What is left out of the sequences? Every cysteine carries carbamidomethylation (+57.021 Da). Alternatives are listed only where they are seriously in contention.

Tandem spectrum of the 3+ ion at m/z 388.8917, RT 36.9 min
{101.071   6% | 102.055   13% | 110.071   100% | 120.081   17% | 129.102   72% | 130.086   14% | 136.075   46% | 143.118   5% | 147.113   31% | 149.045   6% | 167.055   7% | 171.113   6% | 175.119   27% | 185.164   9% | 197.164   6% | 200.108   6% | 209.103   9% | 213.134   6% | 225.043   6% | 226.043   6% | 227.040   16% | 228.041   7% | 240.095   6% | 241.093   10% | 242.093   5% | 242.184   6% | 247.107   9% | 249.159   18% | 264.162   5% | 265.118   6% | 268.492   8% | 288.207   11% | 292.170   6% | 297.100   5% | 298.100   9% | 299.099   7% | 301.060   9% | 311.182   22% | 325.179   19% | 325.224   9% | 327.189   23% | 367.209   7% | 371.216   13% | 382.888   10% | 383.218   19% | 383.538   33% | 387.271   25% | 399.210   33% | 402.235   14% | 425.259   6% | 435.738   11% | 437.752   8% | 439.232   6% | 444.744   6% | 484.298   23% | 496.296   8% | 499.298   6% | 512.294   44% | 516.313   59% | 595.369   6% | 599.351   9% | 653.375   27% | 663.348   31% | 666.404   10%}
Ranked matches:
1. RNQLHEVIR | confident
Modified residues: none; Backbone bonds with an ion: 6 of 8; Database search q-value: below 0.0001; Precursor neutral mass: 1163.653 Da; Order taken from the database: R1-Q3
Fragment assignments: [(101.071, "imm Q"), (102.055, "imm E"), (110.071, "imm H"), (175.119, "y1"), (200.108, "b3++"), (325.179, "b5++"), (327.189, "y5++"), (371.216, "a3"), (382.888, "p-H2O+++"), (383.218, "p-NH3+++"), (387.271, "y3"), (399.210, "b3"), (439.232, "b7++"), (484.298, "a4"), (512.294, "b4"), (516.313, "y4"), (653.375, "y5")]
Looks chimeric with: EYAHAVAHIR, 3+, precursor 389.54. Ions: y3 425.259, y4 496.296, y5 595.369, y6 666.404

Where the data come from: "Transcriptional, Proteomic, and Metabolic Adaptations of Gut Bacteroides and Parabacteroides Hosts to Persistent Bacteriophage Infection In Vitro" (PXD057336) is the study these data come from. Protein digestion was performed with trypsin. The fragmentation method was HCD, and the measurements were made on Orbitrap Exploris 480.